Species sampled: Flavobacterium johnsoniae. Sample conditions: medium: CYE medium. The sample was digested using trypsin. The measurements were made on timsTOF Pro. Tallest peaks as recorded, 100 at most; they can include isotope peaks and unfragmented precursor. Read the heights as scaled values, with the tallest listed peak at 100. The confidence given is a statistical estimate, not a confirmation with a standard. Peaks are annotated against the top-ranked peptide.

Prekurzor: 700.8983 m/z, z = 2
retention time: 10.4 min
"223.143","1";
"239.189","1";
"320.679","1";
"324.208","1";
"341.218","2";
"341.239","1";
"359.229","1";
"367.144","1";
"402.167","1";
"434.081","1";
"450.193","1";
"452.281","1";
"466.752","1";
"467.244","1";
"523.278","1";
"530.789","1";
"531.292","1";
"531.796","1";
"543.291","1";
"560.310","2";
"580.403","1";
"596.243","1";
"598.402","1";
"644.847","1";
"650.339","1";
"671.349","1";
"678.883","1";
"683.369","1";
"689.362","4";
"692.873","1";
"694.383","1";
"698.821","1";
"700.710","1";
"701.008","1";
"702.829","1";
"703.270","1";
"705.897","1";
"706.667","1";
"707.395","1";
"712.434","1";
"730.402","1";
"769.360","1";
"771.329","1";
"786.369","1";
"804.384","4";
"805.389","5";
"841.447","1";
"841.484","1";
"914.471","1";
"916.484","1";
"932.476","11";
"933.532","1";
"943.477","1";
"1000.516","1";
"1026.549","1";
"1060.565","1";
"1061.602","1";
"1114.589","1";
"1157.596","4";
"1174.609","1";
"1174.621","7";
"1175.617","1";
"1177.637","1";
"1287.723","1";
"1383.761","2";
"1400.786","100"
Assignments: y5 (560.310), y6 +E (689.362), y7 +D (804.384), y8 +K (932.476), y9 +K (1060.565), y9^2 (530.789), y10 +N (1174.621), b3 +LLN (341.218), b6 +KKD (712.434), b7 +E (841.484), b9 +GQ (1026.549), y5-NH3 (543.291), y6-H2O (671.349), y7-H2O (786.369), y8-H2O (914.471), y10-NH3 (1157.596), b4-NH3 (452.281), parent (1400.786), y10 13C (1175.617)
Possible identities: {"LLNKKDEGQSIR": 0.99}
Mods: none | Elemental formula: C59H105N19O20 | Monoisotopic mass: 1399.7783 Da | Precursor error: +2.7 ppm | Bond coverage: 7 of 11 | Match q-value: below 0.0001 | Protein match: Do/DeqQ family serine protease (SAMN05444388_102658, A0A1M5JSQ4) | Organism: Flavobacterium johnsoniae | Neutral mass: 1399.782 Da